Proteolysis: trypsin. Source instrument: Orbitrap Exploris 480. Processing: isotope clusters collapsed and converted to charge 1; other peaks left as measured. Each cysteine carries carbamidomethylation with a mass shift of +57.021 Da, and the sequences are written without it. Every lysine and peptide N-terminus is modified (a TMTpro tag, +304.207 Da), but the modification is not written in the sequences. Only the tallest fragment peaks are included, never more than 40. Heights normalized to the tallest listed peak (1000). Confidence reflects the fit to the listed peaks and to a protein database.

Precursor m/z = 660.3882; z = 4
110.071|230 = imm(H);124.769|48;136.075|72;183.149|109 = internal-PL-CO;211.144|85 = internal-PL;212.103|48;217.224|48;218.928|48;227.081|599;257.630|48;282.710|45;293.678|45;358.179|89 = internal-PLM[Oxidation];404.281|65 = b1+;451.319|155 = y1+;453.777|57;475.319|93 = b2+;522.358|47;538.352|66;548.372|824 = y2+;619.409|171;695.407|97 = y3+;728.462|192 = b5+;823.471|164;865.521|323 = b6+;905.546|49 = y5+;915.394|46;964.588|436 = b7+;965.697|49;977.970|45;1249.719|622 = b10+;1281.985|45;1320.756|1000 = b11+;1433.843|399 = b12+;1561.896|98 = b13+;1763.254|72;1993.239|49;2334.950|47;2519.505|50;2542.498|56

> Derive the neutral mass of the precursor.
2637.524 Da, calculated as (m/z − 1.00728) × 4.

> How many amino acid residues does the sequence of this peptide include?
Peptide length = 20 residues.

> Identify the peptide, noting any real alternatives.
VAPGVHVIGDAIQTAPLM[Oxidation]PK
Match confidence: near certain
Next best: none in contention

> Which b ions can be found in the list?
b1, b2, b5, b6, b7, b10, b11, b12 and b13.

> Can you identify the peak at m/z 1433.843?
Assignment for m/z 1433.843: b12+, i.e. the first 12 residues (VAPGVHVIGDAI), charge 1+.